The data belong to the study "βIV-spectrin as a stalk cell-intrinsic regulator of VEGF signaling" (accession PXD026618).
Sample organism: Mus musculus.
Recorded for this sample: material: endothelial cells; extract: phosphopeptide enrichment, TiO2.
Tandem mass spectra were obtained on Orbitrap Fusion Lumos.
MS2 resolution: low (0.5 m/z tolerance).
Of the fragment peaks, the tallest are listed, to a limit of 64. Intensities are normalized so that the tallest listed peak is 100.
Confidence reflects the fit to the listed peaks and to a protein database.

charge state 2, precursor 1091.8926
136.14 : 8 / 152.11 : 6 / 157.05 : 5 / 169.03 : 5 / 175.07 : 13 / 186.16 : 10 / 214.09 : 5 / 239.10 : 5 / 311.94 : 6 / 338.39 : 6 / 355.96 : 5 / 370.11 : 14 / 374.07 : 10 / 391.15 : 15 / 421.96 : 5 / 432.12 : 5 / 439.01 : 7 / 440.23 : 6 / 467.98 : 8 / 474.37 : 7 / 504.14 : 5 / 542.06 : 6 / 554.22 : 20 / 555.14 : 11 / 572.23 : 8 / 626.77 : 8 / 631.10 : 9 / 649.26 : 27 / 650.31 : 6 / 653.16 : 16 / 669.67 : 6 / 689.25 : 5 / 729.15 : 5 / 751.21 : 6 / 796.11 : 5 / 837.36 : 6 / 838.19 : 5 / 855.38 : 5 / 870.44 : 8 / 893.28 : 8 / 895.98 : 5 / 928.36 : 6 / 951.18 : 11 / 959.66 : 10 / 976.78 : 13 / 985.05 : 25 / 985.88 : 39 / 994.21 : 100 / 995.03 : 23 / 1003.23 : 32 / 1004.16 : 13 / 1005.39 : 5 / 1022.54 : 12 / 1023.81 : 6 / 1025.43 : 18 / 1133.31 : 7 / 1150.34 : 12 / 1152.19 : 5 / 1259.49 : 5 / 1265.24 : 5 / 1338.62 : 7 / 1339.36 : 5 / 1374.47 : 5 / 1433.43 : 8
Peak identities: 175.07 = y1+ | 391.15 = y3+ | 649.26 = y5+ | 893.28 = y7+ | 1022.54 = y8+ | 1150.34 = y9+ | 214.09 = b2+ | 370.11 = b3+ | 751.21 = b6+ | 157.05 = y1-H2O+ | 374.07 = y3-NH3+ | 1433.43 = y12-H3PO4+ | 554.22 = b5-H3PO4+ | 653.16 = b6-H3PO4+ | 186.16 = a2+ | 976.78 = y15-H2O++ or y15-NH3++ | 650.31 = y5+ iso1
Peptide: NVRS[Phospho]DVS[Phospho]DQEEDEESER, confident
Modifications: phosphorylation on S4 and phosphorylation on S7 | Elemental formula: C77H125N25O45P2 | Calculated mass: 2181.7737 Da | Precursor mass error: -1.4 ppm | From protein: Pericentriolar material 1 protein (Pcm1, Q9R0L6) | Residues: 1763-1779 | Measured neutral mass: 2181.771 Da | Order taken from the database: N1-V2, S4-V6, S7-D8, E11-D12, S15-E16